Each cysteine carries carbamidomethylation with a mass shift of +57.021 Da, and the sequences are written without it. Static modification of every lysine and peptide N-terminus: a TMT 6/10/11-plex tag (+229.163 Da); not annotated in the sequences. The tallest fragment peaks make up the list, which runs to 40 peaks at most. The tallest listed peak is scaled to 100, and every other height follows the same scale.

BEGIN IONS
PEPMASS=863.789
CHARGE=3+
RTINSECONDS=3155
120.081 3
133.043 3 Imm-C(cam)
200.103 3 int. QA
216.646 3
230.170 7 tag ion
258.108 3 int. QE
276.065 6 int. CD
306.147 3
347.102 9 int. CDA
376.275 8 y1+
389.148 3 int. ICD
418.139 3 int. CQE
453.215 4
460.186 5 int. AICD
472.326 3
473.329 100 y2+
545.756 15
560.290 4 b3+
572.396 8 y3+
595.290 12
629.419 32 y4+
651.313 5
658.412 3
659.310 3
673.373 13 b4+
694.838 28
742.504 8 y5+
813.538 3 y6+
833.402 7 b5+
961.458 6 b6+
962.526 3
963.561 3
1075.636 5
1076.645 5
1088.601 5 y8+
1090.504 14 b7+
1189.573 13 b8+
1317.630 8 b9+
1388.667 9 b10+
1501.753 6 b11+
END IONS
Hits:
  NSEICQEVQAICDALGVPK (almost certain, 99%)
Mods: only the fixed ones
Calculated mass: 2588.3344 Da
Matched intensity: 74%
Bonds covered: 15 of 18
Measured neutral mass: 2588.345 Da
Order taken from the database: N1-E3, C12-D13

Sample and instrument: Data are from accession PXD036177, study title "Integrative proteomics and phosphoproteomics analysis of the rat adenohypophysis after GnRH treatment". Sample species: Rattus norvegicus. Recorded for this sample: material: adenohypophysis; multiplexed conditions: negative control and GnRH (gonadorelin) treated. Enzymatic digestion was performed using trypsin. Acquisition details: instrument Q Exactive HF, fragmentation HCD.